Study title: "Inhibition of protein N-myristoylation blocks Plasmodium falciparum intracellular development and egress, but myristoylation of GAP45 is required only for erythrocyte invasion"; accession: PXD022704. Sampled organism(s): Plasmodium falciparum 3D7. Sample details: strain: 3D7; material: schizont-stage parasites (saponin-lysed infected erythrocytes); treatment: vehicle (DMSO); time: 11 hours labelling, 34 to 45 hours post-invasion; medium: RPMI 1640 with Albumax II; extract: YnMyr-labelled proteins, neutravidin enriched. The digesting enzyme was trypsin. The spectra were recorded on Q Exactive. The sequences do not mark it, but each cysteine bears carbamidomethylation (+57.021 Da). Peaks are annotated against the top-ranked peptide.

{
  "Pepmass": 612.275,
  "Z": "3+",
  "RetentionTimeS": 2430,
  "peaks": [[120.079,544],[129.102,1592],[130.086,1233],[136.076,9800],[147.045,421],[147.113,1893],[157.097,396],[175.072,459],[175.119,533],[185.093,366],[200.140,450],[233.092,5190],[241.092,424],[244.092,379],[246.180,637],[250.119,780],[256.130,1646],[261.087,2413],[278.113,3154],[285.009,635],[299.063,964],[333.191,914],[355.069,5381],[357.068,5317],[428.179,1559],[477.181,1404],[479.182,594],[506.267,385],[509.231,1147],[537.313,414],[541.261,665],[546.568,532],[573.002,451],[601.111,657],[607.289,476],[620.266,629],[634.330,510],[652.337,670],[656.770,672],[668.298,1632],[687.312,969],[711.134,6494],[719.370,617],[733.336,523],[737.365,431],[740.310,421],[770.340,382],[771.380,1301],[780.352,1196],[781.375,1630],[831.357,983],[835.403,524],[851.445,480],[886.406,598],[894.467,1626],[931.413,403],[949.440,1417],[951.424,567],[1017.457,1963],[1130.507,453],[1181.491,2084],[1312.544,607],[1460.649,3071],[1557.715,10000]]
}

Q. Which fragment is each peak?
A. 147.113 = y1 | 246.180 = y2 | 506.267 = y4 | 634.330 = y5 | 771.380 = y6 | 886.406 = y7 | 1017.457 = y8 | 509.231 = y8++ | 687.312 = y11++ | 1460.649 = y12 | 1557.715 = y13 | 278.113 = b2 | 129.102 = y1-H2O | 130.086 = y1-NH3 | 770.340 = y13-H2O++ | 261.087 = b2-NH3 | 931.413 = b8-H2O | 1312.544 = b11-NH3 | 656.770 = b11-NH3++ | 250.119 = a2 | 157.097 = PS-CO internal | 185.093 = PS internal | 244.092 = EN internal | 428.179 = NPSE internal | 541.261 = PSENI internal | 136.076 = imm Y

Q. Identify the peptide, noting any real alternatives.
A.
1. YNPSENIMDHQEMVK | very strong, 99%

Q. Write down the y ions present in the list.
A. y1, y2, y4, y5, y6, y7, y8, y11, y12 and y13.

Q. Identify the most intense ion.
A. m/z 1557.715: y13, the last 13 residues (PSENIMDHQEMVK), charge 1+.

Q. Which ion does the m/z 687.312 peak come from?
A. The m/z 687.312 peak is y11++, meaning the last 11 residues (ENIMDHQEMVK), charge 2+.